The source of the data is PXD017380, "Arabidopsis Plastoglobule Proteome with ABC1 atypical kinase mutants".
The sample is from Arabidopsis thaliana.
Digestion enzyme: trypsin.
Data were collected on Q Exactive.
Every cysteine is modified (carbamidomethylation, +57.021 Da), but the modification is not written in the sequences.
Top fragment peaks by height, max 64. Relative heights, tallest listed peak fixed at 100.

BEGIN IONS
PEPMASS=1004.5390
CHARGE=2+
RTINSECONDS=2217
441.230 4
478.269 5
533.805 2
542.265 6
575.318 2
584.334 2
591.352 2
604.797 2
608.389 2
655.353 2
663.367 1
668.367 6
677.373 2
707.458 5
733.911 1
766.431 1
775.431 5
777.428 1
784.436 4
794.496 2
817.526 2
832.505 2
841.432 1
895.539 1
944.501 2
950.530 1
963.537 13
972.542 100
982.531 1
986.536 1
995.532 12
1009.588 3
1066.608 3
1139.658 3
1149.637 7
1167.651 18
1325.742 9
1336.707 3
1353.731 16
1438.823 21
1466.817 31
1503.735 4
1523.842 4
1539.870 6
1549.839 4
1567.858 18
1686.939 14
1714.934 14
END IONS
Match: RPAVALVSTNGTWITFM[Oxidation]K
Confidence: high, 99%
Could also be: nothing close
Modifications: oxidation on M17; Formula: C91H146N24O25S; Calculated monoisotopic mass: 2007.0612 Da; Error: +1.1 ppm; Intensity explained: 89%; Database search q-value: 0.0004; Observed mass: 2007.063 Da; Order taken from the database: R1-L6, M17-K18
Fragment matches:
478.269  y4-CH4SO
533.805  b11^2+
542.265  y4
575.318  b12-H2O^2+
584.334  b12^2+
591.352  y5-CH4SO
608.389  b6
655.353  y5
668.367  b13-H2O^2+
677.373  b13^2+
707.458  b7
733.911  b14^2+
775.431  b15-H2O^2+
777.428  y6-CH4SO
784.436  b15^2+
794.496  b8
841.432  y6
895.539  b9
972.542  p-CH4SO^2+
995.532  p-H2O^2+
1009.588  b10
1066.608  b11
1139.658  a12
1149.637  b12-H2O
1167.651  b12
1325.742  a13
1336.707  b13-NH3
1353.731  b13
1438.823  a14
1466.817  b14
1539.870  a15
1549.839  b15-H2O
1567.858  b15
1686.939  a16
1714.934  b16